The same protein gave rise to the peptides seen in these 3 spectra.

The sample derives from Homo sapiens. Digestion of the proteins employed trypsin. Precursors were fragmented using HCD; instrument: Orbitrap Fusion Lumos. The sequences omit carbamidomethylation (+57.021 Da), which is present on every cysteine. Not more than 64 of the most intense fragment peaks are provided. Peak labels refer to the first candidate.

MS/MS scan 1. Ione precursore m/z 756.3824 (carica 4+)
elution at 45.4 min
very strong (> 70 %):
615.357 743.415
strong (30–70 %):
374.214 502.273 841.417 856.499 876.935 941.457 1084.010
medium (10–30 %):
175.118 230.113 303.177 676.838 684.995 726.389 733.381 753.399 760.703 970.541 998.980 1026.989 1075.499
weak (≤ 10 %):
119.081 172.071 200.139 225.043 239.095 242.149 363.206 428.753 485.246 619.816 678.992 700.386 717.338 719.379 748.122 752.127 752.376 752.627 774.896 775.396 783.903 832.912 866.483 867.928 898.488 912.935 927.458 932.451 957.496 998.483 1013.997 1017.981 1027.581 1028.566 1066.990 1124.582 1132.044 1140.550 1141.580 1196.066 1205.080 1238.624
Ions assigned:
175.118	y1
303.177	y2
374.214	y3
502.273	y4
615.357	y5
743.415	y6
856.499	y7
428.753	y7++
970.541	y8
230.113	b2
700.386	b5
898.488	b7
1238.624	b10
619.816	b10++
676.838	b11++
733.381	b12++
783.903	b13++
841.417	b14++
876.935	b15++
941.457	b16++
998.483	b17++
1026.989	b18++
684.995	b18+++
1084.010	b19++
1140.550	b20++
760.703	b20+++
485.246	y4-NH3
726.389	y6-NH3
1124.582	y10-NH3
774.896	b13-H2O++
775.396	b13-NH3++
867.928	b15-H2O++
932.451	b16-H2O++
1017.981	b18-H2O++
1075.499	b19-NH3++
1132.044	b20-NH3++
1196.066	b21-NH3++
752.127	p-NH3++++
172.071	internal NG
242.149	internal IQ
752.376	p-NH3++++ iso1
752.627	p-NH3++++ iso2
998.980	b17++ iso1
Proposed peptide: TQWKRPTPQDNLTDAENGNIQLQAQR (prob. 99%)

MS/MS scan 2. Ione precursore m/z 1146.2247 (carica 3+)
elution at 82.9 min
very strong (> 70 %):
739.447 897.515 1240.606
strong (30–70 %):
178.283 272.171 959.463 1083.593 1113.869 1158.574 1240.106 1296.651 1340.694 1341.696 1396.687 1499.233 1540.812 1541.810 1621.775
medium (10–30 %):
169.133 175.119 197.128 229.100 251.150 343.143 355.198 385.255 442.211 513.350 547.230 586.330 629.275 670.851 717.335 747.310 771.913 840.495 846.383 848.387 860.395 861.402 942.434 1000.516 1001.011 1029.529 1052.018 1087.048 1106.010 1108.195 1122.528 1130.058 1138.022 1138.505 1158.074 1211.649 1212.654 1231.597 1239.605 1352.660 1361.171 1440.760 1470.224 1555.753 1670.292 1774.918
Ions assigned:
175.119	y1
272.171	y2
385.255	y3
513.350	y4
739.447	y6
840.495	y7
897.515	y8
1083.593	y9
1211.649	y10
1340.694	y11
670.851	y11++
1540.812	y13
1774.918	y15
1000.516	y17++
1158.074	y21++
1239.605	y22++
197.128	b2
442.211	b4
717.335	b7
846.383	b8
959.463	b9
1122.528	b10
629.275	b6-NH3
942.434	b9-NH3
169.133	a2
229.100	internal PM
343.143	internal PMN
355.198	internal PEK
547.230	internal PMNGF
1001.011	y17++ iso1
1212.654	y10 iso1
1341.696	y11 iso1
1541.810	y13 iso1
Proposed peptide: VPMNGFAELYGSNGPQSFTVEQWGTPEKLPR (prob. 99%)

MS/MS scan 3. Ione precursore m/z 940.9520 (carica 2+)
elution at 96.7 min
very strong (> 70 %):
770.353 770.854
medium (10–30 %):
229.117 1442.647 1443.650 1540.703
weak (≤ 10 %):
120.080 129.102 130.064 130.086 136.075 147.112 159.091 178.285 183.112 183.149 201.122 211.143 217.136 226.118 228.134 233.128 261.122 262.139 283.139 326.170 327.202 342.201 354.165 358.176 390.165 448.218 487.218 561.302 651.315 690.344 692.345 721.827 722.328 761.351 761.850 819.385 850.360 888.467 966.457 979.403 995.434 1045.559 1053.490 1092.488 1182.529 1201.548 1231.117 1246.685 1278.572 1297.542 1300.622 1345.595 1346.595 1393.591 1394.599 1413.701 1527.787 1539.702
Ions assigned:
147.112	y1
262.139	y2
448.218	y3
561.302	y4
690.344	y5
819.385	y6
966.457	y7
1053.490	y8
1182.529	y9
1345.595	y10
1442.647	y11
721.827	y11++
1539.702	y12
770.353	y12++
229.117	b2
342.201	b3
129.102	y1-H2O
130.086	y1-NH3
761.351	y12-H2O++
201.122	a2
183.149	internal LP-CO
211.143	internal LP
233.128	internal PY-CO
261.122	internal PY
326.170	internal DLP
358.176	internal PPY
390.165	internal PYE
487.218	internal PPYE
120.080	immonium F
136.075	immonium Y
159.091	immonium W
761.850	y12-H2O++ iso1
770.854	y12++ iso1
1346.595	y10 iso1
1443.650	y11 iso1
1540.703	y12 iso1
Proposed peptide: LDLPPYESFEELWDK (prob. 99%)

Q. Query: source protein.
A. E3 ubiquitin-protein ligase NEDD4 (NEDD4, P46934).

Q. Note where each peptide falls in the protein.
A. TQWKRPTPQDNLTDAENGNIQLQAQR (636-661), VPMNGFAELYGSNGPQSFTVEQWGTPEKLPR (1252-1282), LDLPPYESFEELWDK (1290-1304).

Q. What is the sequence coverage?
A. covered=72; length=1319 residues; coverage=5%